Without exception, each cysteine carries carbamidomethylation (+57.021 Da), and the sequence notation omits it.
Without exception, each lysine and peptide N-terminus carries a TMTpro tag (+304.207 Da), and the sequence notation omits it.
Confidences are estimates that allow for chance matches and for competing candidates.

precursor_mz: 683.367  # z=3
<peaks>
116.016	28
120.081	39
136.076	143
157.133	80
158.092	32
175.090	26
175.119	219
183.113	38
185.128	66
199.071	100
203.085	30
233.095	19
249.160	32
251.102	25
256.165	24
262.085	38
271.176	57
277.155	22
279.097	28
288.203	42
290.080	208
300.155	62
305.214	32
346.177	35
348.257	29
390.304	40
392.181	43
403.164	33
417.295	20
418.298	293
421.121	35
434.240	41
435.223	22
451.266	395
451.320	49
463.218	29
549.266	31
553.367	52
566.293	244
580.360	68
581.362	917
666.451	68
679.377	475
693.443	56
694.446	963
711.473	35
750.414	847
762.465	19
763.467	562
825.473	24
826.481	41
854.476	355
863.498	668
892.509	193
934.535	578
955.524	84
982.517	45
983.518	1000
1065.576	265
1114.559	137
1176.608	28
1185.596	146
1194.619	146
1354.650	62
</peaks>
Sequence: LYICEMALALDYLR
Confidence: 99%
Close rivals: n/a
Formula: C87[13C]7H151N19[15N]2O25S2 | Calculated monoisotopic mass: 2047.0807 Da | Matched intensity: 87% | Cleavages seen: 13 of 13 | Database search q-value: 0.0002 | Protein's organism: Rattus norvegicus
Peaks accounted for:
<peaks>
116.016	28 "?"
120.081	39 "?"
136.076	143 "Y immonium"
157.133	80 "int AL-CO"
158.092	32 "y1-NH3"
175.090	26 "int MA-CO"
175.119	219 "y1"
183.113	38 "?"
185.128	66 "int AL"
199.071	100 "?"
203.085	30 "int MA"
233.095	19 "?"
249.160	32 "int YI-CO"
251.102	25 "int DY-CO"
256.165	24 "int ALA"
262.085	38 "int CE-CO"
271.176	57 "y2-NH3"
277.155	22 "int YI"
279.097	28 "int DY"
288.203	42 "y2"
290.080	208 "int CE"
300.155	62 "int ALD"
305.214	32 "whole tag"
346.177	35 "?"
348.257	29 "?"
390.304	40 "a1"
392.181	43 "int LDY"
403.164	33 "int ICE"
417.295	20 "?"
418.298	293 "b1"
421.121	35 "int CEM"
434.240	41 "y3-NH3"
435.223	22 "?"
451.266	395 "y3"
451.320	49 "?"
463.218	29 "int ALDY"
549.266	31 "y4-NH3"
553.367	52 "a2"
566.293	244 "y4"
580.360	68 "?"
581.362	917 "b2"
666.451	68 "a3"
679.377	475 "y5"
693.443	56 "?"
694.446	963 "b3"
711.473	35 "?"
750.414	847 "y6"
762.465	19 "?"
763.467	562 "?"
825.473	24 "?"
826.481	41 "a4"
854.476	355 "b4"
863.498	668 "y7"
892.509	193 "?"
934.535	578 "y8"
955.524	84 "a5"
982.517	45 "?"
983.518	1000 "b5"
1065.576	265 "y9"
1114.559	137 "b6"
1176.608	28 "y10-H2O"
1185.596	146 "b7"
1194.619	146 "y10"
1354.650	62 "y11"
</peaks>

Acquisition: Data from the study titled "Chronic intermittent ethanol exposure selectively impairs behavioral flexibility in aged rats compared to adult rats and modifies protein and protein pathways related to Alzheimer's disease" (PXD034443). Species: Rattus norvegicus. Sample conditions: material: hippocampus; time: young adult (8 weeks old at start); tmt mix: ethanol gavage and water gavage rats; fraction: 14. Proteins were proteolysed with trypsin. Mass spectrometer: Q Exactive HF.